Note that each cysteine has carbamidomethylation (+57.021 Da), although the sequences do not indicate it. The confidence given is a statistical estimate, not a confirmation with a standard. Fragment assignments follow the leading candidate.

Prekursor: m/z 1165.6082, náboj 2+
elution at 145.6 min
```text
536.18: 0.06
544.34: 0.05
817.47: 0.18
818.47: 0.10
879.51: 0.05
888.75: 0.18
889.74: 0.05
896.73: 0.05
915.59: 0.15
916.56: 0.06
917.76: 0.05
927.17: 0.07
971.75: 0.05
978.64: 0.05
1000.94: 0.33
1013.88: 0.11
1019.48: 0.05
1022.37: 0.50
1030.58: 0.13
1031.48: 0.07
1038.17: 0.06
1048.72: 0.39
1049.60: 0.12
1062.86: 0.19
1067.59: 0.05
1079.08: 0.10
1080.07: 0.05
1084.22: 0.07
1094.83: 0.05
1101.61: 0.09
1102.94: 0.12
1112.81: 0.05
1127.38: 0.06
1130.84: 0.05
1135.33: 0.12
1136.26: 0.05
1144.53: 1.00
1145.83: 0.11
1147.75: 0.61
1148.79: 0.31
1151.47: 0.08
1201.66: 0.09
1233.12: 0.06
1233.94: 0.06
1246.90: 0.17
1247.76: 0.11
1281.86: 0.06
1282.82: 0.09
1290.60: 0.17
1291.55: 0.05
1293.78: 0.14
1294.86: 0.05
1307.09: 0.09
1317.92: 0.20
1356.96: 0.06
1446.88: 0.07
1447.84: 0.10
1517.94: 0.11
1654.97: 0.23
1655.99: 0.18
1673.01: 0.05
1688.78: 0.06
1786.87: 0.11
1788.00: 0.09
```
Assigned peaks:
- 888.75: y8
- 1048.72: y9
- 1147.75: y10
- 1246.90: y11
- 1317.92: y12
- 1446.88: y13
- 1517.94: y14
- 1000.94: y19(2+)
- 1282.82: b13
- 971.75: b19(2+)
- 1130.84: y10-NH3
- 1067.59: b11-NH3
- 889.74: y8 13C
- 1049.60: y9 13C
- 1148.79: y10 13C
- 1247.76: y11 13C
Interpretation: [Carbamyl]-SSIPAADKAEAVVCAPALFLEK, 0.55; else SSIPAADK[Carbamyl]AEAVVCAPALFLEK, 0.30
Organism: Bacillus subtilis; Observed mass: 2329.202 Da

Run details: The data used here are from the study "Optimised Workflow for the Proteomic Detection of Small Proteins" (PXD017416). Sample: Bacillus subtilis subsp. subtilis str. 168. Experimental condition: strain: 168 trp+; material: cells; extract: Lys-C digest; method: LTQ Orbitrap Elite, CID. Fragment ions were generated by CID. Low-resolution MS/MS; allow 0.5 m/z on fragment masses.